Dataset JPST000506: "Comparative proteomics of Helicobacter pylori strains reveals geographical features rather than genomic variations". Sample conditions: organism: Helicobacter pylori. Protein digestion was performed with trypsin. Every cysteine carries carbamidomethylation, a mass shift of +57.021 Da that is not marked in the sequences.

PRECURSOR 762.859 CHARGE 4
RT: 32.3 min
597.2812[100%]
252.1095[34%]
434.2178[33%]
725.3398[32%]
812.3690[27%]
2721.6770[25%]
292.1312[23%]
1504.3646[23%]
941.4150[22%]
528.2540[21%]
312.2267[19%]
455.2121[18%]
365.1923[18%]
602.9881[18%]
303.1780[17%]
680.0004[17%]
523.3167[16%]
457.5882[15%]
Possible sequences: {"VVLYQITEQNFNHSFSAEESQYMQR": 0.90}
PTMs: none; Chemical formula: C134H198N36O44S; Monoisotopic mass: 3047.4083 Da; Cleavages seen: 7 of 24; Order not fixed by the main ion series: V1-L3, Y4-E18, Q24-R25
Ion assignments:
252.11	int. NH
292.13	int. YQ
303.18	y2
312.23	b3
434.22	y3
597.28	y4
725.34	y5
812.37	y6
941.42	y7